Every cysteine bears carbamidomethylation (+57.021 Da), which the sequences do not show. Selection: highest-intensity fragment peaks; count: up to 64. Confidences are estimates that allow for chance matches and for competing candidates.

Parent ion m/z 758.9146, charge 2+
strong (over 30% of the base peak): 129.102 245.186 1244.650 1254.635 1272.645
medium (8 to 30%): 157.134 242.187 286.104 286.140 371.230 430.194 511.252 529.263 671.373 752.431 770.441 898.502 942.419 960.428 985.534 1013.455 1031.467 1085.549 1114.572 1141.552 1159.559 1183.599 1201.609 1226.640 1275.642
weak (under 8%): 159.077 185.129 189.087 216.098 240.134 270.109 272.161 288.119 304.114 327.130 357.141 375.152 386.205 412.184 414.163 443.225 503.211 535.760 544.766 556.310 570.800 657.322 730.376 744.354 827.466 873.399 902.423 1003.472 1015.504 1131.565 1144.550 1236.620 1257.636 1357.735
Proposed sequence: IKEGDKVGASESALL [99%]
PTMs: none
Precursor mass error: +0.1 ppm
Explained intensity: 50%
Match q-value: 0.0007
Source protein: Large ribosomal subunit protein uL10 (rplp-0, Q93572)
Taxon: Caenorhabditis elegans
Precursor neutral mass: 1515.815 Da
Identified fragments: b13 (1272.645); y2 (245.186); a13 (1244.650); b13-18 (1254.635); b2 (242.187); b12 (1201.609); b11 (1114.572); b12-18 (1183.599); b6 (671.373); b9 (898.502); b7 (770.441); b3 (371.230); b7-18 (752.431); internal KEGD (430.194); b10 (985.534); y13 (1275.642); internal SES-18 (286.104); internal GAS (216.098); internal ASES (375.152); internal SES (304.114); b8 (827.466); internal ASE-18 (270.109); internal ASE (288.119); y13-18 (1257.636); internal SAL (272.161)

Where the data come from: Sample origin: Caenorhabditis elegans. Sample details: strain: syp-4::ha(ie29); gfp::cosa-1(meIs8); genotype: HA-tagged SYP-4, GFP-tagged COSA-1; material: meiotic nuclei from germline; time: young adult (48 hours after L1); medium: peptone-enriched nematode growth medium with E. coli OP50; treatment: bait: anti-HA antibody (SYP-4::HA); extract: anti-HA immunoprecipitation, in-gel digestion. Digest: chymotrypsin.